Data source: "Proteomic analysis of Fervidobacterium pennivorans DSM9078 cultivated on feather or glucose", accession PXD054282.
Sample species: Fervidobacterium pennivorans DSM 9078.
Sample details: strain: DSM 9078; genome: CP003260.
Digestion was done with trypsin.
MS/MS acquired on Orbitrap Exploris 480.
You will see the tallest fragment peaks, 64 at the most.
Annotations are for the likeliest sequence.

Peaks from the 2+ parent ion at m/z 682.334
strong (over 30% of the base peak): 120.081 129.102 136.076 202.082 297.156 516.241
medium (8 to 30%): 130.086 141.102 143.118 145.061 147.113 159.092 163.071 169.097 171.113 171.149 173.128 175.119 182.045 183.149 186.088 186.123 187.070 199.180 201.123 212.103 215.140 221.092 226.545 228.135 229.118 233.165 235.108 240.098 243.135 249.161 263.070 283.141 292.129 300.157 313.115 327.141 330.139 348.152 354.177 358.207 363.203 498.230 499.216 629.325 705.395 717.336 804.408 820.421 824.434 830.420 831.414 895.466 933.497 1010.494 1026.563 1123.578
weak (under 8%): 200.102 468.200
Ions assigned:
y1	175.119
y6	824.434
y7	895.466
y8	1010.494
y9	1123.578
imm Y	136.076
Putative peptide: (pyro)-QEIDAMIEYIR
Chance of being right: 90%
Modifications: cyclisation to pyroglutamate on the N-terminus
Formula: C60H94N14O20S
Monoisotopic mass: 1362.6490 Da
Explained intensity: 13%
Backbone bonds with an ion: 5 of 10
Protein: L-lysine 2,3-aminomutase (Ferpe_0541, H9UAY6)
Position in protein: 150-160
Protein's organism: Fervidobacterium pennivorans
Order not shown by the fragments: Q1-E2, M6-I10